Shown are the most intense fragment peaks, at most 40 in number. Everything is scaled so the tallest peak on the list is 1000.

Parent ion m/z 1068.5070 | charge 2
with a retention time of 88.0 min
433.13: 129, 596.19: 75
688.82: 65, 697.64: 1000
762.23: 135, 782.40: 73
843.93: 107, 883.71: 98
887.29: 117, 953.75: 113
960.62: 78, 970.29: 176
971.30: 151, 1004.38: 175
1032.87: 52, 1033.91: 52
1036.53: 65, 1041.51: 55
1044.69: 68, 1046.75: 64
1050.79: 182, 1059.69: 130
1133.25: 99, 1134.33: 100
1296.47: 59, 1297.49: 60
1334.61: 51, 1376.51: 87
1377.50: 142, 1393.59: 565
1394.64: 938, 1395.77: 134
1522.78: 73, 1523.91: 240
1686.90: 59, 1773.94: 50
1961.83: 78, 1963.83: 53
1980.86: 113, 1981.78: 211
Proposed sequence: (+42.01)-SSFSYEPYYSTSYK(+229.16)R
Certainty: near certain
Alternatives: n/a
Modifications: acetylation on the N-terminus and a TMT 6/10/11-plex tag on K14
Molecular formula: C96[13C]4H139N20[15N]O31
Monoisotopic mass: 2135.0050 Da
Intensity explained: 50%
Cleavages seen: 10 of 14
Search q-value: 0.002
Protein match: Neurofilament light polypeptide (NEFL, P07196)
Position in protein: 2-16
Species: Homo sapiens
Residues whose order the peaks leave open: S4-Y5, S10-T11, S12-K14
Assigned peaks:
b4-H2O+	433.13
b5-H2O+	596.19
y9++	697.64
y10++	762.23
y4+	782.40
y12++	887.29
y13++	960.62
y6+	970.29
y14++	1004.38
precursor-H2O++	1059.69
y7+	1133.25
y8+	1296.47
y8+ 13C	1297.49
y9-NH3+	1376.51
y9+	1393.59
y10+	1522.78
b14+	1961.83

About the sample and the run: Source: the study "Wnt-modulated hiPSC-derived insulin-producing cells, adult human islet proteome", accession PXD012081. The material is from Homo sapiens. Sample details: run type: fraction series; material: hiPSC-derived pancreatic endocrine cells and adult pancreatic islets (mixed in TMT pool); extract: basic pH reversed-phase peptide fraction. Proteins were cut into peptides with trypsin. Recorded with CID fragmentation (instrument: Orbitrap Fusion). The fragment scans are low resolution (about ±0.5 m/z).